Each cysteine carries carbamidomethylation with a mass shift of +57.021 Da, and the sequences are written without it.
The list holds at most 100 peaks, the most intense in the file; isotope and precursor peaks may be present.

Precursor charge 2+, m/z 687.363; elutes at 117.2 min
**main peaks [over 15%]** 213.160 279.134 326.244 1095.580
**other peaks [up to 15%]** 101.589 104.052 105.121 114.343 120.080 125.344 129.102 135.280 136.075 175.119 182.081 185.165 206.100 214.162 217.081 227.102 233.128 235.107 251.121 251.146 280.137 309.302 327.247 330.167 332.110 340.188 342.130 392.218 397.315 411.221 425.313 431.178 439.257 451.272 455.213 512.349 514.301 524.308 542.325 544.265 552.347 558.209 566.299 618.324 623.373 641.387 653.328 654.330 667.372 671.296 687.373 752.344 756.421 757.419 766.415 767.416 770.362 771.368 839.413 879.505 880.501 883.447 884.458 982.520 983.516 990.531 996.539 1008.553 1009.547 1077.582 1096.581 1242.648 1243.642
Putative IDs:
  VLIVSEDPELPY, almost certain
Modified residues: none; Calculated mass: 1372.7126 Da; Share of listed intensity explained: 62%; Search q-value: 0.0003; Source protein: Apoptosis-inducing factor 1, mitochondrial (AIFM1, O95831); Residues: 159-170; Peptide ends: one end was not made by the enzyme
Assignments:
y2 279.134
b10 1095.580
b2 213.160
b3 326.244
b10 isotope 1096.581
b9 982.520
y2 isotope 280.137
b7 756.421
a2 185.165
internal PEL 340.188
b4 425.313
internal VSED 431.178
internal PE 227.102
Imm-Y 136.075
internal EDP 342.130
b9 isotope 983.516
y3 392.218
b5 512.349
internal DPEL 455.213
b7 isotope 757.419
b6-H2O 623.373
b6 641.387
internal SED 332.110
b2 isotope 214.162
y5 618.324
y1 182.081
b10-H2O 1077.582
b3 isotope 327.247
internal SE 217.081
a4 397.315

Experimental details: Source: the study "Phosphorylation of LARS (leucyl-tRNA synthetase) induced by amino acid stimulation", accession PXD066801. The origin of the sample is Homo sapiens. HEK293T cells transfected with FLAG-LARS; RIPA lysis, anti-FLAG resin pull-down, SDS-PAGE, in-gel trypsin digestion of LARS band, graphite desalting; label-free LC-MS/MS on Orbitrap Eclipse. Experimental condition: strain: HEK293T; material: cells; genotype: overexpression of FLAG-tagged LARS; extract: anti-FLAG affinity purification, in-gel digest of LARS band. Protein digestion was performed with trypsin. Acquisition was done on Orbitrap Eclipse.